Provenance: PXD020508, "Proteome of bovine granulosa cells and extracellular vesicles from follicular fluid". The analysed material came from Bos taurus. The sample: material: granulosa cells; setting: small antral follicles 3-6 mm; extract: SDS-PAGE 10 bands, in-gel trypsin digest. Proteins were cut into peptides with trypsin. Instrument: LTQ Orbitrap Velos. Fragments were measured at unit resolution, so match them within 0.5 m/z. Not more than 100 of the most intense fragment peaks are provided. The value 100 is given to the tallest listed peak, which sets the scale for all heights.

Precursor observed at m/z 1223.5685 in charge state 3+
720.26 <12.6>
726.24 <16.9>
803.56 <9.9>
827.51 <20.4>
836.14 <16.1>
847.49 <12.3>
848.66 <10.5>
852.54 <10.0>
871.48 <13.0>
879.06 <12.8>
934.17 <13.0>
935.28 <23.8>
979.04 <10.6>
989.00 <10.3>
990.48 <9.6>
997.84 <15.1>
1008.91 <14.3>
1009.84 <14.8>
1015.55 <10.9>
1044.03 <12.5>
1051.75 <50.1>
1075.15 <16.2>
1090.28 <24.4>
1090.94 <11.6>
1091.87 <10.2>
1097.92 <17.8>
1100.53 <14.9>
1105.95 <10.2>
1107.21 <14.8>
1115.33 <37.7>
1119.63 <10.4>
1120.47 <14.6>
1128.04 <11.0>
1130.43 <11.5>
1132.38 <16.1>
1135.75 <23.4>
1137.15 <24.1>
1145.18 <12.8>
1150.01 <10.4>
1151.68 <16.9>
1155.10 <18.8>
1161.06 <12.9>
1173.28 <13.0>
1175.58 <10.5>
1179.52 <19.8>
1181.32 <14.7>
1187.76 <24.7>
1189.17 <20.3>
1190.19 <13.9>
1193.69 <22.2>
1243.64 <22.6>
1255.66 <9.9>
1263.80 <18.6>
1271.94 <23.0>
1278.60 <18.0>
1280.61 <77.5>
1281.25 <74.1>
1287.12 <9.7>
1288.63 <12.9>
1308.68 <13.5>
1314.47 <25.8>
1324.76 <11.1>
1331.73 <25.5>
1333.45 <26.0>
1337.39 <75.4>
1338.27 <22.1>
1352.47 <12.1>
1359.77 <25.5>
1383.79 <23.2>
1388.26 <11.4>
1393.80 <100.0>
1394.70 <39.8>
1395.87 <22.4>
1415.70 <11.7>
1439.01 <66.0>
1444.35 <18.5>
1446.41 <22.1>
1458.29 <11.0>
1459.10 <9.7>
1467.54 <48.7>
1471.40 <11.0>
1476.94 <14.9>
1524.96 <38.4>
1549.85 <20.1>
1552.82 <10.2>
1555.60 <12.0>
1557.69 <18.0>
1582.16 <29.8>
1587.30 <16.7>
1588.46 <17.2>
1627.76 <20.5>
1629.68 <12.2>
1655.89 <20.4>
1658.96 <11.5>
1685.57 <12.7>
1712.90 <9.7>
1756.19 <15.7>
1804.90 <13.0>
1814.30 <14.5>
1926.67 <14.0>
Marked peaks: {"y8": 803.56, "y17(2+)": 934.17, "y18(2+)": 1015.55, "y20(2+)": 1115.33, "y21(2+)": 1173.28, "y23(2+)": 1280.61, "y24(2+)": 1337.39, "y25(2+)": 1393.80, "y26(2+)": 1467.54, "y27(2+)": 1524.96, "y28(2+)": 1582.16, "y29(2+)": 1655.89, "b12": 1324.76}
Interpretation: SGTIFDN[Deamidated]FLITNDEAYAEEFGNETWGVTKAAEK (65%); SGTIFDNFLITN[Deamidated]DEAYAEEFGNETWGVTKAAEK (15%)
Measured neutral mass: 3667.684 Da